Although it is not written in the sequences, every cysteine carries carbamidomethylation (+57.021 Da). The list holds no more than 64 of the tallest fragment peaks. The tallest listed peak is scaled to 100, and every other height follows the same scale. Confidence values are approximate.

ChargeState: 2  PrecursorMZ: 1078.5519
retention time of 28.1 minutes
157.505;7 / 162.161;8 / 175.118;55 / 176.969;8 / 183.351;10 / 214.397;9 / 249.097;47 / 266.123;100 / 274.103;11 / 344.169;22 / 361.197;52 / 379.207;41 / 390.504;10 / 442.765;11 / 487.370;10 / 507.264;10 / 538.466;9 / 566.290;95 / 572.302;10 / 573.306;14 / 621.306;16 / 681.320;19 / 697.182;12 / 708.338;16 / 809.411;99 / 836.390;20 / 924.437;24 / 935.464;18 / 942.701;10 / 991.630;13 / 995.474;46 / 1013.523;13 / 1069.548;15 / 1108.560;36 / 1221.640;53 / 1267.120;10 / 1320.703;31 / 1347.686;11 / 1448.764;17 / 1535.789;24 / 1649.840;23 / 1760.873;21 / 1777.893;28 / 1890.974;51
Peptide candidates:
  HQIQNSQVLLADKDYIDR, 0.99
PTMs: none
Elemental formula: C93H150N28O31
Precursor mass error: -6.0 ppm
Bond coverage: 14 of 17
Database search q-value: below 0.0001
Protein: Sugar binding protein/LacI transcriptional regulator (Fjoh_4042, A5FCM3)
Protein's organism: Flavobacterium johnsoniae
Measured neutral mass: 2155.089 Da
Order not shown by the fragments: H1-Q2, Y15-D17
Fragment annotation: 175.118 -> y1, 249.097 -> b2-NH3, 266.123 -> b2, 361.197 -> b3-H2O, 379.207 -> b3, 507.264 -> b4, 566.290 -> y4, 621.306 -> b5, 681.320 -> y5, 708.338 -> b6, 809.411 -> y6, 836.390 -> b7, 924.437 -> y7, 935.464 -> b8, 995.474 -> y8, 1069.548 -> prec-H2O++, 1108.560 -> y9, 1221.640 -> y10, 1320.703 -> y11, 1347.686 -> b12, 1448.764 -> y12, 1535.789 -> y13, 1649.840 -> y14, 1760.873 -> y15-NH3, 1777.893 -> y15, 1890.974 -> y16

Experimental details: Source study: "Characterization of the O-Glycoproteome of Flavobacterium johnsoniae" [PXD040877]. Organism of origin: Flavobacterium johnsoniae UW101. Recorded for this sample: strain: UW101; material: soluble fraction; extract: SDS-PAGE gel bands, trypsin digest. Proteolysis was carried out with trypsin. Tandem mass spectra were obtained on Orbitrap Fusion Lumos.